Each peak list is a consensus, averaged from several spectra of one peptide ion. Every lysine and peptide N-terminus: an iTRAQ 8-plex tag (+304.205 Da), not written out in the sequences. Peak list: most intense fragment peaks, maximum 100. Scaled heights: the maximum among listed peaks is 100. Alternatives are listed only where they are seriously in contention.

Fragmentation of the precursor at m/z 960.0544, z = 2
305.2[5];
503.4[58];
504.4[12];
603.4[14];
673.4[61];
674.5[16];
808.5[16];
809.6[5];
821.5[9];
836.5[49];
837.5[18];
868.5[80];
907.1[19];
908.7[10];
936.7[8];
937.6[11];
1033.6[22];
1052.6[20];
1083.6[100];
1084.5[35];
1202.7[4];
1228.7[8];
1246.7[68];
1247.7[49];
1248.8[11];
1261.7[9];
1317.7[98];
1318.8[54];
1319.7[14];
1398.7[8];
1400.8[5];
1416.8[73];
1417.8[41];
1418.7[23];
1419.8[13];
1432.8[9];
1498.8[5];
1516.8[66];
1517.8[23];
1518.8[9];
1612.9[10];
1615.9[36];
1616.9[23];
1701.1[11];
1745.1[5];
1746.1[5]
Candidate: VVVAYGGTPINQQLR [98%]
Molecular formula: C79[13C]7H143N24[15N]O24
Explained intensity: 71%
Cleavages seen: 7 of 14
Protein: DEAD-box ATP-dependent RNA helicase 37 (RH37, Q84W89)
Fragment matches: y7 (868.5), y10 (1083.6), y11 (1246.7), y12 (1317.7), y13 (1416.8), b2 (503.4), b4 (673.4), b5 (836.5), b10 (1261.7), b14 (1745.1), y11-H2O (1228.7), y13-H2O (1398.7), y14-NH3 (1498.8), b8-H2O (1033.6), a5 (808.5), b2 isotope (504.4), b4 isotope (674.5), b5 isotope (837.5), y10 isotope (1084.5), y11 isotope (1247.7), y12 isotope (1318.8), y13 isotope (1417.8), b14 isotope (1746.1)

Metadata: The sample is from Arabidopsis thaliana. Note that fragmentation was by CID. Fragment tolerance: 0.5 m/z.